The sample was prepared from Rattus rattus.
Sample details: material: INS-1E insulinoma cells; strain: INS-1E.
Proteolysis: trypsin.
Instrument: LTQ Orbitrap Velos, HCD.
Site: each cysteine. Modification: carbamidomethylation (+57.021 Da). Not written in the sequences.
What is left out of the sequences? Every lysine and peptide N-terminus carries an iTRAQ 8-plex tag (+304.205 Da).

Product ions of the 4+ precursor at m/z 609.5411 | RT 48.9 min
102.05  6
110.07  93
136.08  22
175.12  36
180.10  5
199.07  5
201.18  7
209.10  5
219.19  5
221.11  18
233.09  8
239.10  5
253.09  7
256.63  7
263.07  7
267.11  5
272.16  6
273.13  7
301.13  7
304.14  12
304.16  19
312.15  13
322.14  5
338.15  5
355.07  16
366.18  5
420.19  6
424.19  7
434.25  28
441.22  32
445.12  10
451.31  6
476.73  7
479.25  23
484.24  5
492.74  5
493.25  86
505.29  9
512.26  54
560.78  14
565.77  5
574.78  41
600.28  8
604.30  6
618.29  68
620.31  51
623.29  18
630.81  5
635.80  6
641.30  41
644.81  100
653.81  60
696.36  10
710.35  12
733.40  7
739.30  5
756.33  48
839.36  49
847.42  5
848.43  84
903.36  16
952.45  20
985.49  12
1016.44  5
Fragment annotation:
175.12,y1 +R
304.16,y2 +E
441.22,y3 +H
221.11,y3²⁺
512.26,y4 +A
256.63,y4²⁺
641.30,y5 +E
756.33,y6 +D
903.36,y7 +M[Oxidation]
1016.44,y8 +I
434.25,b1 +E
505.29,b2 +A
620.31,b3 +D
733.40,b4 +L
848.43,b5 +D
985.49,b6 +H
493.25,b6²⁺
574.78,b7²⁺ +Y
618.29,b8²⁺ +S
653.81,b9²⁺ +A
710.35,b10²⁺ +I
424.19,y3-NH3
623.29,y5-H2O
312.15,y5-H2O²⁺
739.30,y6-NH3
839.36,y7-CH4SO
952.45,y8-CH4SO
565.77,b7-H2O²⁺
644.81,b9-H2O²⁺
209.10,internal AH
253.09,internal DH
263.07,internal M[Oxidation]D
267.11,internal HE
272.16,internal SAI
273.13,internal HY-CO
301.13,internal HY
322.14,internal YSA
338.15,internal EAH
366.18,internal LDH
102.05,imm(E)
110.07,imm(H)
136.08,imm(Y)
Possible peptides: {"EADLDHYSAIIM[Oxidation]DEAHER": 0.99}
PTMs: oxidation on M12; Precursor error: -1.0 ppm; Matched intensity: 86%; Bonds covered: 17 of 17; Order taken from the database: none